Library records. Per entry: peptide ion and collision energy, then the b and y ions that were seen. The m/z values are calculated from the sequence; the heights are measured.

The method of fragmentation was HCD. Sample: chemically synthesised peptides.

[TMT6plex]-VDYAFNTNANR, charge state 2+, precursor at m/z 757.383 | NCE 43
[
175.12 : 6001 [y1]
289.16 : 900 [y2]
329.24 : 3201 [b1]
360.20 : 1000 [y3]
444.27 : 10000 [b2]
474.24 : 900 [y4]
575.29 : 800 [y5]
607.33 : 3601 [b3]
678.37 : 4800 [b4]
689.33 : 500 [y6]
825.43 : 1600 [b5]
836.40 : 300 [y7]
907.44 : 400 [y8]
939.48 : 700 [b6]
1070.50 : 800 [y9]
1185.53 : 300 [y10]
]

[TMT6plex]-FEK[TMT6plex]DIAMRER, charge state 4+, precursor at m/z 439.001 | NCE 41
[
175.12 : 5898 [y1]
230.63 : 100 [y3++]
296.16 : 300 [y4++]
304.16 : 1300 [y2]
331.67 : 900 [y5++]
377.24 : 1899 [b1]
388.22 : 5298 [y6++]
416.57 : 200 [y8+++]
432.27 : 1899 [b3++]
445.73 : 200 [y7++]
459.59 : 100 [y9+++]
460.26 : 200 [y3]
489.79 : 10000 [b4++]
506.28 : 1400 [b2]
526.96 : 200 [b9+++]
546.33 : 700 [b5++]
581.85 : 300 [b6++]
591.30 : 300 [y4]
662.34 : 700 [y5]
775.42 : 400 [y6]
890.45 : 100 [y7]
]

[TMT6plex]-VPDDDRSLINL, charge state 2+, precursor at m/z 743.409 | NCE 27
[
246.14 : 500 [y2]
329.24 : 10000 [b1]
359.23 : 100 [y3]
464.24 : 500 [b6++]
507.76 : 300 [b7++]
541.32 : 1700 [b3]
559.34 : 100 [y5]
564.30 : 400 [b8++]
579.29 : 400 [y10++]
620.84 : 1300 [b9++]
656.35 : 3999 [b4]
677.86 : 2100 [b10++]
715.45 : 1700 [y6]
771.37 : 1500 [b5]
830.47 : 3301 [y7]
945.50 : 1400 [y8]
1157.58 : 6099 [y10]
1240.67 : 100 [b9]
]

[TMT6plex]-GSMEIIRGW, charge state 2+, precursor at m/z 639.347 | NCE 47
[
205.10 : 1100 [y1]
262.12 : 400 [y2]
287.19 : 500 [b1]
374.22 : 1300 [b2]
418.22 : 500 [y3]
505.26 : 2600 [b3]
531.30 : 400 [y4]
634.31 : 10000 [b4]
644.39 : 600 [y5]
747.39 : 1899 [b5]
773.43 : 500 [y6]
860.47 : 800 [b6]
904.47 : 200 [y7]
]

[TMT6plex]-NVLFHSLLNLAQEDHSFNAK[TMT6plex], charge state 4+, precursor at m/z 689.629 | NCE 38
[
376.28 : 4600 [y1]
420.75 : 4800 [b5++]
443.28 : 3000 [b2]
447.31 : 1899 [y2]
464.27 : 9302 [b6++]
466.76 : 1899 [y6++]
520.81 : 2300 [b7++]
556.37 : 4900 [b3]
561.36 : 3201 [y3]
577.35 : 1801 [b8++]
634.37 : 2900 [b9++]
688.34 : 1000 [y10++]
690.91 : 2200 [b10++]
703.43 : 10000 [b4]
708.42 : 4600 [y4]
744.89 : 1200 [y11++]
795.46 : 4800 [y5]
801.91 : 3000 [y12++]
858.45 : 2000 [y13++]
912.50 : 1000 [b14++]
914.99 : 1100 [y14++]
932.52 : 1100 [y6]
]

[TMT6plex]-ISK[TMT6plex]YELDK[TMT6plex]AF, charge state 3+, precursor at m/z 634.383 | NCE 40
[
166.09 : 200 [y1]
237.12 : 200 [y2]
343.25 : 3899 [b1]
394.28 : 1600 [b3++]
430.29 : 1400 [b2]
475.81 : 1200 [b4++]
540.33 : 5098 [b5++]
594.38 : 7900 [y3]
596.87 : 900 [b6++]
654.38 : 10000 [b7++]
709.41 : 2100 [y4]
736.43 : 600 [y8++]
779.95 : 3201 [y9++]
787.54 : 300 [b3]
822.49 : 2000 [y5]
951.53 : 1300 [y6]
1114.60 : 1300 [y7]
1192.73 : 200 [b6]
1307.76 : 600 [b7]
]

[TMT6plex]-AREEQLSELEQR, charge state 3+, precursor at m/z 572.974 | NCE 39
[
175.12 : 4199 [y1]
229.16 : 800 [b2++]
293.68 : 900 [b3++]
301.21 : 400 [b1]
303.18 : 8999 [y2]
358.20 : 3401 [b4++]
422.23 : 2400 [b5++]
432.22 : 1300 [y3]
457.31 : 100 [b2]
478.77 : 1200 [b6++]
522.29 : 2200 [b7++]
545.30 : 2700 [y4]
586.81 : 10000 [b8++]
643.35 : 3401 [b9++]
674.35 : 1400 [y5]
707.87 : 3799 [b10++]
715.39 : 800 [b4]
761.38 : 3799 [y6]
771.90 : 1000 [b11++]
843.45 : 300 [b5]
874.46 : 1200 [y7]
956.54 : 100 [b6]
1002.52 : 400 [y8]
1043.57 : 100 [b7]
1131.56 : 200 [y9]
1172.61 : 600 [b8]
1260.61 : 200 [y10]
]